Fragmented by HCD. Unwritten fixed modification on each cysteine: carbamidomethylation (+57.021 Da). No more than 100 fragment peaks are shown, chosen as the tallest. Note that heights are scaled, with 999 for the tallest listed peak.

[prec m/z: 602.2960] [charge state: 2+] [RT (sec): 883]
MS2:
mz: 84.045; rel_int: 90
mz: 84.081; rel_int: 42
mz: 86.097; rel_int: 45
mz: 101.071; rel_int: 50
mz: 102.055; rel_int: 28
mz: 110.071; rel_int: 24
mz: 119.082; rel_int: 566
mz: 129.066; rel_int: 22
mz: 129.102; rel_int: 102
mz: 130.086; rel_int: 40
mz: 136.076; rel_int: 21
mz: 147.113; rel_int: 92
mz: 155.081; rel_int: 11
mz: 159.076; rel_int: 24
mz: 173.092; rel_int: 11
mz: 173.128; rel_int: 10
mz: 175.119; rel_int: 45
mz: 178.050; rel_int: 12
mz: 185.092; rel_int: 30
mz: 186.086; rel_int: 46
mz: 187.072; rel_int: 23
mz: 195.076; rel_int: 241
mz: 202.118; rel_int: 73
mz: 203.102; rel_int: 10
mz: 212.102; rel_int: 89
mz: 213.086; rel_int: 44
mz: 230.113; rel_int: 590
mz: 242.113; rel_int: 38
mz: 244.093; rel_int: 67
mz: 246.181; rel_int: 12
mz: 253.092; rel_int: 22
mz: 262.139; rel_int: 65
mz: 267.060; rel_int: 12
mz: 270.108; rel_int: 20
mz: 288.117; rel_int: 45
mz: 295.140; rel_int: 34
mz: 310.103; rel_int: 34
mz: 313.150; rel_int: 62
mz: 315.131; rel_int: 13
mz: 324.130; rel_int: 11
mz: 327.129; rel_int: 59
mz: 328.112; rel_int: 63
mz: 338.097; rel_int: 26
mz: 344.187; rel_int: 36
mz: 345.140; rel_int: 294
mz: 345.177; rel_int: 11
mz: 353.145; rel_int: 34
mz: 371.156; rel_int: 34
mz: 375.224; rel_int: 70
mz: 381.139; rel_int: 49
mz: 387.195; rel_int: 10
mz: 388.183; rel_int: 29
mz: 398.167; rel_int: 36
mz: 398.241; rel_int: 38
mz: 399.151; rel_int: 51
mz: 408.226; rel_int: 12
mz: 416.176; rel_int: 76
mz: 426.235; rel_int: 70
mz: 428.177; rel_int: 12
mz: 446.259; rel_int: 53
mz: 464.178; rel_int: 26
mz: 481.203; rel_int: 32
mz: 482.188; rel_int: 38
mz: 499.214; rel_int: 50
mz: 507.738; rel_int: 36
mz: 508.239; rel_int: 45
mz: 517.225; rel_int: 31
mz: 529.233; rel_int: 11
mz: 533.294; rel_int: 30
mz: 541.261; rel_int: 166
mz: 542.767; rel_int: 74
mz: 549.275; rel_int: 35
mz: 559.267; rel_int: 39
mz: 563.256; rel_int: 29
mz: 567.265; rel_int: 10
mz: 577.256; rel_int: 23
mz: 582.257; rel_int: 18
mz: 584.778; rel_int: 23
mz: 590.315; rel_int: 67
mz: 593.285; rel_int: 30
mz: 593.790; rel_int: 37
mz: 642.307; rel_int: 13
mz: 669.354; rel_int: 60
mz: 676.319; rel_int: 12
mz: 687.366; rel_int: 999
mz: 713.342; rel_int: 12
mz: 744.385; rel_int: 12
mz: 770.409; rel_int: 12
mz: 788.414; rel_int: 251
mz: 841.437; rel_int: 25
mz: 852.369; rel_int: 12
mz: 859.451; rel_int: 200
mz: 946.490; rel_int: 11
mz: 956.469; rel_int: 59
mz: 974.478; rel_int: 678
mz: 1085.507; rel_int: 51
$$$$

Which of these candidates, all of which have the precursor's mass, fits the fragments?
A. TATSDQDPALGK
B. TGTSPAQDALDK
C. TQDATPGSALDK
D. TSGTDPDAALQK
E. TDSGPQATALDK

Choose C, TQDATPGSALDK.

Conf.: confident
Peak identities: {"y7": 687.37, "y10": 974.48, "b2": 230.11, "b3": 345.14, "y8": 788.41, "y9": 859.45, "int(PGSALD)": 541.26, "y1-H2O": 129.10, "y1": 147.11, "Q-NH3 immonium": 84.05, "b2-H2O": 212.10, "b4": 416.18, "y11-H2O^2+": 542.77, "a2": 202.12, "int(PGSAL)": 426.24, "y3": 375.22, "int(QD)": 244.09, "y6": 590.32, "y2": 262.14, "b3-NH3": 328.11, "int(PGSA)": 313.15, "y7-H2O": 669.35, "b3-H2O": 327.13, "y10-H2O": 956.47, "y4": 446.26, "y11-NH3": 1085.51, "b4-NH3": 399.15, "b5-H2O": 499.21, "Q immonium": 101.07, "L/I immonium": 86.10, "int(DAT)": 288.12, "b2-NH3": 213.09, "K-NH3 immonium": 84.08, "y1-NH3": 130.09, "int(PGS)": 242.11, "precursor-H2O^2+ M+1": 593.79, "y7^2+": 344.19, "b4-H2O": 398.17, "b5": 517.23, "y5": 533.29, "precursor-H2O^2+": 593.29, "a4": 388.18, "y9-H2O": 841.44, "int(SA)": 159.08, "int(DA)": 187.07, "int(DAT-H2O)": 270.11, "int(QDA)": 315.13, "y8-H2O": 770.41, "int(AT)": 173.09, "int(PG)": 155.08}